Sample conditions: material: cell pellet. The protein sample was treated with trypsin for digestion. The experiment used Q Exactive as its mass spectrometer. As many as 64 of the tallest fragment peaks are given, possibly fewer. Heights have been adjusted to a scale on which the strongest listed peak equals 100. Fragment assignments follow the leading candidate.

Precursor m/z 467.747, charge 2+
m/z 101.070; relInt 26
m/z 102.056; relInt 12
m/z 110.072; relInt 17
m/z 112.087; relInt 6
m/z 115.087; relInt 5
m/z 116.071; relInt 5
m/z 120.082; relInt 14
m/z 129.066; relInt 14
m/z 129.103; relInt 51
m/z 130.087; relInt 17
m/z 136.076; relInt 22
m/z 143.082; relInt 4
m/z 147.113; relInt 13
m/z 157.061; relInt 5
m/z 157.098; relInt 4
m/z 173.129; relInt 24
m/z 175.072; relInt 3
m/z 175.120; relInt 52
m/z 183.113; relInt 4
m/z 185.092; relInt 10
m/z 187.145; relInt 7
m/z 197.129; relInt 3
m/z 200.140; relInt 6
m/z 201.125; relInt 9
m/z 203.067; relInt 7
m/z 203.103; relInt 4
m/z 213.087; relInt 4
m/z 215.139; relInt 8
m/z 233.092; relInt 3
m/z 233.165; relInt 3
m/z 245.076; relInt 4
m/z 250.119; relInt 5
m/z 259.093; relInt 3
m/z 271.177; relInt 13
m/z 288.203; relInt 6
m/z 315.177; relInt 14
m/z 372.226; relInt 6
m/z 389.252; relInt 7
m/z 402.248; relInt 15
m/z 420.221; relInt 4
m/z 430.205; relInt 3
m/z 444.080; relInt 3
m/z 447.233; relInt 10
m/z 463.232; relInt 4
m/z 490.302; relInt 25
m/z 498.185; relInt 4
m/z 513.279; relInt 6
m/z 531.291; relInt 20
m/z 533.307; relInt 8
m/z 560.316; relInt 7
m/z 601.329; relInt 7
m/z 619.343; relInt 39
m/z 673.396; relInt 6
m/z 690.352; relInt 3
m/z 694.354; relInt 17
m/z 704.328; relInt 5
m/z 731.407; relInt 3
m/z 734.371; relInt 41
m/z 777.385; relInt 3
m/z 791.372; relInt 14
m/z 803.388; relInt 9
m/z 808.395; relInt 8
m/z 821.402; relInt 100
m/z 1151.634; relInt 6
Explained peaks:
y1: 175.120
y2: 288.203
y3: 389.252
y4: 490.302
y5: 619.343
y6: 734.371
y7: 821.402
b2: 201.125
y2-NH3: 271.177
y3-NH3: 372.226
y5-H2O: 601.329
y7-H2O: 803.388
b2-H2O: 183.113
a2: 173.129
int. SD-CO: 175.072
int. TT-H2O: 185.092
int. TL-CO: 187.145
int. TL-H2O: 197.129
int. SD: 203.067
int. TT: 203.103
int. TL: 215.139
int. DE: 245.076
Imm-E: 102.056
Imm-R-NH3: 112.087
Likeliest peptide: ISDETTLR
Certainty: almost certain, 99%
Modifications: none; Share of listed intensity explained: 51%; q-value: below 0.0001; Protein: Aspartyl/glutamyl-tRNA(Asn/Gln) amidotransferase, B subunit (HMPREF9195_00576, A0AA87NNK9); Precursor neutral mass: 933.479 Da; Order taken from the database: none
Probable second peptide in the scan: GANYENIR [z=2] - b2 129.066, y3 402.248, y4 531.291, y5 694.354, y6 808.395